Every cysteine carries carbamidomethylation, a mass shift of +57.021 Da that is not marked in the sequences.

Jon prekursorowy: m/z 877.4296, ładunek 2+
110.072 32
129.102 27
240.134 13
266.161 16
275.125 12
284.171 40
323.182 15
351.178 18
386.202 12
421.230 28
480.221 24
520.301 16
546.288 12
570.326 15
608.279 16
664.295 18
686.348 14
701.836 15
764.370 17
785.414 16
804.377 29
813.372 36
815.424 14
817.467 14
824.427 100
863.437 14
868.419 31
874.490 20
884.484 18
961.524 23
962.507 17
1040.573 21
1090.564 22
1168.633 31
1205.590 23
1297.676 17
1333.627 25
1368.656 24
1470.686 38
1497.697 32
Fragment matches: 110.07 is Imm-H | 129.10 is y(1)-H2O | 240.13 is b(2)-NH3 | 266.16 is y(2)-H2O | 275.13 is internal-HH | 284.17 is y(2) | 386.20 is b(3) | 421.23 is y(3) | 520.30 is y(4) | 664.30 is b(5) | 804.38 is b(14)++ | 817.47 is y(7) | 868.42 is prec-H2O++ | 874.49 is y(8) | 961.52 is y(9) | 1090.56 is y(10) | 1205.59 is y(11) | 1333.63 is b(12) | 1368.66 is y(12) | 1470.69 is b(13) | 1497.70 is y(13)
Peptide: KQEYDESGPSIVHHK
Estimated confidence: confident, 99%
Other possibilities: none
Modified residues: none; Elemental formula: C76H116N22O26; Calculated mass: 1752.8431 Da; Intensity explained: 53%; Specificity: one end was not made by the enzyme

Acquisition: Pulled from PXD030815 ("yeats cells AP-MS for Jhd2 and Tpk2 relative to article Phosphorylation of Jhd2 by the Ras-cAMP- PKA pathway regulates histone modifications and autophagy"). Species of origin: Saccharomyces cerevisiae. Conditions of this sample: material: affinity-purified protein complexes from cell lysate; medium: YPD rich medium; time: grown to OD600 1.0; extract: anti-FLAG or IgG bead affinity purification, on-bead trypsin digest. The peptides result from digestion with trypsin. Precursors were fragmented using HCD; instrument: Q Exactive HF.